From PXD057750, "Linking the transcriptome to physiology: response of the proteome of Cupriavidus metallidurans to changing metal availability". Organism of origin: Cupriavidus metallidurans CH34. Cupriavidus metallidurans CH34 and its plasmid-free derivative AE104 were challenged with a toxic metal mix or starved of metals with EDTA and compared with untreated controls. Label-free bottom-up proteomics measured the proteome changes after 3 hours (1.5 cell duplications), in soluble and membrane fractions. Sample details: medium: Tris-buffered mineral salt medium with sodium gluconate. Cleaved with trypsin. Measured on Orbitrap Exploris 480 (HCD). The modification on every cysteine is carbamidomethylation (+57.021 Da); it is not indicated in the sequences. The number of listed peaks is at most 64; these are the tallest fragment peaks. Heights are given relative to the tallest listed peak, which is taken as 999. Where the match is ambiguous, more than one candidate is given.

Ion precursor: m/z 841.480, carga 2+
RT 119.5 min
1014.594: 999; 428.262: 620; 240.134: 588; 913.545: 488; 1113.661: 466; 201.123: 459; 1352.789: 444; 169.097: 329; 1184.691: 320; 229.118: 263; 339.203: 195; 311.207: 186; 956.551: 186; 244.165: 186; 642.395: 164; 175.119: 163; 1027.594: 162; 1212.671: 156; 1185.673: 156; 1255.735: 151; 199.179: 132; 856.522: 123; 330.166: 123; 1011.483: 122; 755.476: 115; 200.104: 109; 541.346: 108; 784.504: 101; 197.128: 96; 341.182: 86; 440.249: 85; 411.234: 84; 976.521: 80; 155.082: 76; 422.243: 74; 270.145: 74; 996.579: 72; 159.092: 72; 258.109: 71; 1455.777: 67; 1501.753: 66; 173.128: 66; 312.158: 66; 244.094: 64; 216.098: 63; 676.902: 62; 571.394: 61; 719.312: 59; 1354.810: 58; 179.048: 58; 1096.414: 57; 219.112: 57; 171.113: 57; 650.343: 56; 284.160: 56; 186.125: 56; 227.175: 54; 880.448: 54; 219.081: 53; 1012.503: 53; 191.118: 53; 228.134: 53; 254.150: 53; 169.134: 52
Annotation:
| m/z | ion |
|---|---|
| 169.097 | int(PA) |
| 169.134 | int(PV-28) |
| 171.113 | int(AV) |
| 175.119 | y1 |
| 197.128 | int(PV) |
| 201.123 | a2 |
| 229.118 | b2 |
| 240.134 | int(PAA) |
| 254.150 | int(PVG) |
| 270.145 | int(TPA) |
| 312.158 | b3-18 |
| 330.166 | b3 |
| 339.203 | int(PAAV) |
| 341.182 | int(TPAA) |
| 411.234 | y4-17 |
| 428.262 | y4 |
| 440.249 | int(PAAVT) |
| 541.346 | y5 |
| 642.395 | y6 |
| 676.902 | y14(2+) |
| 755.476 | y7 |
| 856.522 | y8 |
| 913.545 | y9 |
| 996.579 | y10-18 |
| 1014.594 | y10 |
| 1113.661 | y11 |
| 1184.691 | y12 |
| 1255.735 | y13 |
| 1352.789 | y14 |
Possible sequences:
- DLTPAAVTGTLTIPVGR - 0.99
Mods: none | Molecular formula: C74H128N20O24 | Theoretical neutral mass: 1680.9410 Da | Share of listed intensity explained: 69% | Protein match: Aspartate-semialdehyde dehydrogenase (asd, Q1LKH8) | Species: Cupriavidus metallidurans